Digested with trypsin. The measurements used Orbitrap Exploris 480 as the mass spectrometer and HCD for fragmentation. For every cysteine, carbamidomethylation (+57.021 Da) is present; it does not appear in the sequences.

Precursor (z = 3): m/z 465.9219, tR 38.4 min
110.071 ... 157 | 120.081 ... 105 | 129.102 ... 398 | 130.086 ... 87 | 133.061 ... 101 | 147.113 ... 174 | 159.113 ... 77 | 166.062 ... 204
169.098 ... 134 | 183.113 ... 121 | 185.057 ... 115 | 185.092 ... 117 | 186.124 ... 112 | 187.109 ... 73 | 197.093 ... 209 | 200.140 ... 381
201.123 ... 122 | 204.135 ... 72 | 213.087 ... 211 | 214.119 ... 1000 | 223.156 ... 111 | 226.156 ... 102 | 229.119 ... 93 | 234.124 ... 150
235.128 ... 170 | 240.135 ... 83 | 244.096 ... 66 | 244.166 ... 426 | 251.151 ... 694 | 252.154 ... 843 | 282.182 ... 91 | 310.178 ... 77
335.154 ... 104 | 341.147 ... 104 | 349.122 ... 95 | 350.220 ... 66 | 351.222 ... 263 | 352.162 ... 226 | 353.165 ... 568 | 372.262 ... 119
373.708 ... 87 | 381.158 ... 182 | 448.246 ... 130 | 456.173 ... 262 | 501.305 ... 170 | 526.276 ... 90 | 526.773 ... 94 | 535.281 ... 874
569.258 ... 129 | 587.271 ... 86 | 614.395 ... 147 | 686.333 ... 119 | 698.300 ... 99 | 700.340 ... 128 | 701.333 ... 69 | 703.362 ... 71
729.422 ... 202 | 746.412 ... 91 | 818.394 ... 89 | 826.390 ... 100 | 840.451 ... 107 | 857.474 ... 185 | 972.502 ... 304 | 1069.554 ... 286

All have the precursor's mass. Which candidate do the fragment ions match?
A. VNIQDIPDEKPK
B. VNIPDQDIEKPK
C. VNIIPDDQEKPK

B, sequence VNIPDQDIEKPK. Tally of matched b and y ions: 8 for A, 10 for B and 8 for C.

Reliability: 99%
Explained peaks: y1-H2O (129.102); y1-NH3 (130.086); y1 (147.113); int. PD-CO (185.092); a2 (186.124); b2-NH3 (197.093); int. DI-CO (201.123); int. PD (213.087); b2 (214.119); y2-H2O (226.156); int. DI (229.119); y2 (244.166); b3-NH3 (310.178); int. PDQ (341.147); y3 (372.262); int. PDQD (456.173); y4 (501.305); y9-H2O++ (526.276); y9-NH3++ (526.773); y9++ (535.281); int. PDQDI (569.258); int. PDQDIE (698.300); y6 (729.422); y7-NH3 (840.451); y7 (857.474); y8 (972.502); y9 (1069.554)